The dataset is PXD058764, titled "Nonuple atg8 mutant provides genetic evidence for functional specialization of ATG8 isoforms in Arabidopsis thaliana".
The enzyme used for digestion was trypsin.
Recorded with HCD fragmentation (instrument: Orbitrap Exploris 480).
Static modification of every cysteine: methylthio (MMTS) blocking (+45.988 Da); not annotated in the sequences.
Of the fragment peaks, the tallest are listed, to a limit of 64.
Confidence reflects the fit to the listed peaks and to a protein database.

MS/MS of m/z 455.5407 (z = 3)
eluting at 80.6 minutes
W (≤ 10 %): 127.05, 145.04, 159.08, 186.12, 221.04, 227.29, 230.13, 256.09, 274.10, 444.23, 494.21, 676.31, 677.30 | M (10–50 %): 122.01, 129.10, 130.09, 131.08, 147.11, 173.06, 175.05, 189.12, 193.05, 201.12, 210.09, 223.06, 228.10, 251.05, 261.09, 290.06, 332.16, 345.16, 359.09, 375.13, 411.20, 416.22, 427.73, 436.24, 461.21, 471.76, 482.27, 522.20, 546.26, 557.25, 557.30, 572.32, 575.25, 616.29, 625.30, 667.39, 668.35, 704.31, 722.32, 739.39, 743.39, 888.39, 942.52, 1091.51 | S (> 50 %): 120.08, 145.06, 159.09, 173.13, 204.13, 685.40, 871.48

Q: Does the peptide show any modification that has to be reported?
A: Yes. On the peptide: deamidation on N1.

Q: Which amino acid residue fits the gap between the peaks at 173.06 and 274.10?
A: The separation is 101.04, consistent with threonine (T) at residue mass 101.05.

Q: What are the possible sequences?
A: N(+0.98)GTCAWLRPDGK
Estimated confidence: 99%
Competing matches: none close

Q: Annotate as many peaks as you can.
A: y1-H2O = 129.10 | y1-NH3 = 130.09 | internal GT-CO = 131.08 | a2 = 145.06 | y1 = 147.11 | internal GT = 159.08 | imm W = 159.09 | b2 = 173.06 | y2-H2O = 186.12 | internal CA-CO = 193.05 | y2 = 204.13 | internal CA = 221.04 | internal TC-CO = 223.06 | internal TC = 251.05 | b3-H2O = 256.09 | b3 = 274.10 | y4 = 416.22 | y7-NH3++ = 427.73 | y7++ = 436.24 | y8++ = 471.76 | internal LRPD = 482.27 | y9++ = 546.26 | y5 = 572.32 | y11-H2O++ = 616.29 | y11++ = 625.30 | y6-H2O = 667.39 | y6 = 685.40 | y7 = 871.48 | y8 = 942.52 | y9 = 1091.51

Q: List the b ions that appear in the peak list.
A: b2 and b3.

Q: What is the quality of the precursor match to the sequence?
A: The m/z calculates to 455.5410, so the error is -0.7 ppm.